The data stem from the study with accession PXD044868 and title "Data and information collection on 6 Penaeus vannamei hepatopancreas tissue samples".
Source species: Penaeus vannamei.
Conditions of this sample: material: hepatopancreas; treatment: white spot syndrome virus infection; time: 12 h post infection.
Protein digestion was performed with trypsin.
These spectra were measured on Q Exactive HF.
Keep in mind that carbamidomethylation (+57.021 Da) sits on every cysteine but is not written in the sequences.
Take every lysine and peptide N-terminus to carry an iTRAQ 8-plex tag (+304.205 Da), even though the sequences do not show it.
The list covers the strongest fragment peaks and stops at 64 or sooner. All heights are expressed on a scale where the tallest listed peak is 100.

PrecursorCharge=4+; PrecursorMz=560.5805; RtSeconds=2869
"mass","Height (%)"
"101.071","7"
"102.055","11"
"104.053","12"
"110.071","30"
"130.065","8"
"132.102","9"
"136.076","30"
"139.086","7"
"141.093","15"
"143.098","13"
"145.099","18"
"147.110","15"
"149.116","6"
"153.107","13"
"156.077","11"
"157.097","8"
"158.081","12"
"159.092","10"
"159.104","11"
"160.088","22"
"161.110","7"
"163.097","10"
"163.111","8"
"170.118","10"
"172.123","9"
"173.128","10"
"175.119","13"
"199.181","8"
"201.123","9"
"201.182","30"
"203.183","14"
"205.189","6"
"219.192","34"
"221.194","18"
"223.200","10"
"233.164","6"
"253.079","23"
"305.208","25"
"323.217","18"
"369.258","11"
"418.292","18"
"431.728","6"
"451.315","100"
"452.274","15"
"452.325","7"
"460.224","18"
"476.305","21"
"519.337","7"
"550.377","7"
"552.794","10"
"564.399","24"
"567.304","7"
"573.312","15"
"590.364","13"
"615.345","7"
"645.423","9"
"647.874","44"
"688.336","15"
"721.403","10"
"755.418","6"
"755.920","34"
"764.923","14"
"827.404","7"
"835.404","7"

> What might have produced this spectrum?
* KVDLDDFSFIK - very high, 99%

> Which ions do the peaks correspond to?
369.258 b1(2+)
451.315 y1
476.305 b3(2+)
564.399 y2
590.364 b5(2+)
647.874 b6(2+)
721.403 b7(2+)
755.920 b8-H2O(2+)
764.923 b8(2+)

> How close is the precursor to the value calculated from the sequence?
Error in ppm: -4.4 (calculated m/z 560.5830).

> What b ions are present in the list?
b1, b3, b5, b6, b7 and b8.